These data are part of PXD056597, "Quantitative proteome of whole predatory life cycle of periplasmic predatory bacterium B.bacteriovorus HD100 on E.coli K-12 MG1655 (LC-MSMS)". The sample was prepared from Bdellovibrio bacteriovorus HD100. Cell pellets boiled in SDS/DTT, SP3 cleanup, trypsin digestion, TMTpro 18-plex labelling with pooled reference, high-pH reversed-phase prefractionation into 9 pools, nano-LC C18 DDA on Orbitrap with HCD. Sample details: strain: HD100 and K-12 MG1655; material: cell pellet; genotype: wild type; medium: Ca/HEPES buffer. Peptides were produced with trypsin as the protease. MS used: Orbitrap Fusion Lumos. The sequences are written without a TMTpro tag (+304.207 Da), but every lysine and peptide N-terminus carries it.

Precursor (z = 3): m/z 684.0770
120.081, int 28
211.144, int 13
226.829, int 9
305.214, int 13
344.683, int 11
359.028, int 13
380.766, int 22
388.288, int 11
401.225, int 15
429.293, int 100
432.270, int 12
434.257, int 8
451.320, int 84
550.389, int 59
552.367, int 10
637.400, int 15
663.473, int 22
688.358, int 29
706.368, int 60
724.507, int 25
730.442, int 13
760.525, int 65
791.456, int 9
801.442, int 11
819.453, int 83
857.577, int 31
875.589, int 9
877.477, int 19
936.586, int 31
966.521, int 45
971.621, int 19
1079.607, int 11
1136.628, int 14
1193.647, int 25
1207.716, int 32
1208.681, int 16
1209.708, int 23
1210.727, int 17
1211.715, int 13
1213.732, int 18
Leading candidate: ENGTIFLGGPPLVK
Reliability: 99%
Elemental formula: C83[13C]14H158N18[15N]4O25
Calculated monoisotopic mass: 2049.2120 Da
Matched intensity: 71%
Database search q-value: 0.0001
Protein match: 3-methylcrotonoyl-CoA carboxylase beta subunit (mccB, Q6MHG5)
Species: Bdellovibrio bacteriovorus
Observed mass: 2049.209 Da
Annotation:
120.081  imm. F
211.144  internal-PL
305.214  whole tag
380.766  y4^2
429.293  y5^2
434.257  b1
451.320  y1
550.389  y2
663.473  y3
688.358  b4-H2O
706.368  b4
760.525  y4
791.456  a5
801.442  b5-H2O
819.453  b5
857.577  y5
966.521  b6
971.621  y7
1079.607  b7
1136.628  b8
1193.647  b9